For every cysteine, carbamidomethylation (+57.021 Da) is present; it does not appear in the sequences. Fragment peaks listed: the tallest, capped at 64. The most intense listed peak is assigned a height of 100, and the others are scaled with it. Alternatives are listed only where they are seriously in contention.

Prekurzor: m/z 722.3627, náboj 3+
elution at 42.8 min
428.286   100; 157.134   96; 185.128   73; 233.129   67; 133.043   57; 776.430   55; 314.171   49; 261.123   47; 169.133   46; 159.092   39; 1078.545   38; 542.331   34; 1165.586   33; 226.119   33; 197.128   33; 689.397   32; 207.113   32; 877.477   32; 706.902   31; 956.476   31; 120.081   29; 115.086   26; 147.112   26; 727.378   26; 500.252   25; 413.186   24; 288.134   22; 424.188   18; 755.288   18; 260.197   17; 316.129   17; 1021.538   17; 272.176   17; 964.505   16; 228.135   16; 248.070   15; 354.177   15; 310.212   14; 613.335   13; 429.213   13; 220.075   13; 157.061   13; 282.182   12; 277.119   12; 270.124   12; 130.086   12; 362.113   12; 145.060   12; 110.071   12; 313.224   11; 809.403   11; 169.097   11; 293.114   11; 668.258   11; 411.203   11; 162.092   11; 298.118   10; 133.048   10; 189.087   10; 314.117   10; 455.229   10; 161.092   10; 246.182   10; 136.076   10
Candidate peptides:
1. ALEWLGGICSGGSTSFNPALK, probability 99%
Modifications: only the fixed ones | Elemental formula: C96H149N25O30S | Calculated monoisotopic mass: 2164.0623 Da | Intensity explained: 63% | Neutral mass: 2164.066 Da | Residues the ladder does not order: A1-L2, I8-C9, P18-A19
Peak identities:
428.286   100 (y4+); 157.134   96 (a2+); 185.128   73 (b2+); 233.129   67 (?); 133.043   57 (imm(C(cam))); 776.430   55 (y7+); 314.171   49 (b3+); 261.123   47 (?); 169.133   46 (?); 159.092   39 (imm(W)); 1078.545   38 (y11+); 542.331   34 (y5+); 1165.586   33 (y12+); 226.119   33 (?); 197.128   33 (?); 689.397   32 (y6+); 207.113   32 (?); 877.477   32 (y8+); 706.902   31 (?); 956.476   31 (?); 120.081   29 (imm(F)); 115.086   26 (?); 147.112   26 (y1+); 727.378   26 (b7+); 500.252   25 (b4+); 413.186   24 (?); 288.134   22 (EW-CO internal); 424.188   18 (?); 755.288   18 (?); 260.197   17 (y2+); 316.129   17 (EW internal); 1021.538   17 (y10+); 272.176   17 (?); 964.505   16 (y9+); 228.135   16 (LGG internal); 248.070   15 (CS internal); 354.177   15 (?); 310.212   14 (?); 613.335   13 (b5+); 429.213   13 (LEW internal); 220.075   13 (CS-CO internal); 157.061   13 (?); 282.182   12 (PAL internal); 277.119   12 (?); 270.124   12 (?); 130.086   12 (y1-NH3+); 362.113   12 (CSGG internal); 145.060   12 (SG internal); 110.071   12 (?); 313.224   11 (y3-H2O+); 809.403   11 (?); 169.097   11 (PA internal); 293.114   11 (?); 668.258   11 (?); 411.203   11 (LEW-H2O internal); 162.092   11 (?); 298.118   10 (EW-H2O internal); 133.048   10 (?); 189.087   10 (ST internal); 314.117   10 (?); 455.229   10 (?); 161.092   10 (ST-CO internal); 246.182   10 (?); 136.076   10 (?)

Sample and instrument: Enzyme used for proteolysis: trypsin. These spectra were measured on Q Exactive.